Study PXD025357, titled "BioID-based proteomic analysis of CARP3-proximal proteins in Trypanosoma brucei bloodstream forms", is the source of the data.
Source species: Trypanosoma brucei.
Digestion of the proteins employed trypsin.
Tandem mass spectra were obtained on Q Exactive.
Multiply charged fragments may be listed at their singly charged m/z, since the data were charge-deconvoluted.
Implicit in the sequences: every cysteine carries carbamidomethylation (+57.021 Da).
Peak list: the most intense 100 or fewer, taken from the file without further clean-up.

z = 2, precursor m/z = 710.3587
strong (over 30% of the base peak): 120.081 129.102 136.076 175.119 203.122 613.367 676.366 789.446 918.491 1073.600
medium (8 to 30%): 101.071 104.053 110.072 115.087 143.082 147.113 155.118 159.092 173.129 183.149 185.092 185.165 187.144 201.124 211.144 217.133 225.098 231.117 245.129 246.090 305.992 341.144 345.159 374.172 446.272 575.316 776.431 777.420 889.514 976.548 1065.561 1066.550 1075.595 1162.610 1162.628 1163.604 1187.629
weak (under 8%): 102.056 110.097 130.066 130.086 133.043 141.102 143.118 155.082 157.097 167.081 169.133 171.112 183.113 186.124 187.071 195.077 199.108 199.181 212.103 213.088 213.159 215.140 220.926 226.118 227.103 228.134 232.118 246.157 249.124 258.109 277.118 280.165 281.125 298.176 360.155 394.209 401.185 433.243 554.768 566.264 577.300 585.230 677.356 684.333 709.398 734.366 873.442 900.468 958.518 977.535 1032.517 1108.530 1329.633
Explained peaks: 102.06 (immonium E), 115.09 (a2), 120.08 (immonium F), 143.08 (b2), 175.12 (y1), 246.16 (y2), 258.11 (b3), 360.16 (int DPF), 374.17 (int PFE), 446.27 (y4), 575.32 (y5), 676.37 (y6), 789.45 (y7), 918.49 (y8), 1065.56 (y9), 1162.61 (y10), 1163.60 (y10+i)
Potential peptides:
#1 AADPFELTESIAR (confident, 99%)
PTMs: none
Formula: C62H98N16O22
Calculated monoisotopic mass: 1418.7042 Da
Error: -0.9 ppm
Bond coverage: 10 of 12
From protein: Septum formation protein MAF homologue, putative (Tb11.01.5890, Q382A9)
Position in protein: 46-58
Species: Trypanosoma brucei
Observed mass: 1418.703 Da
Residues the ladder does not order: S10-I11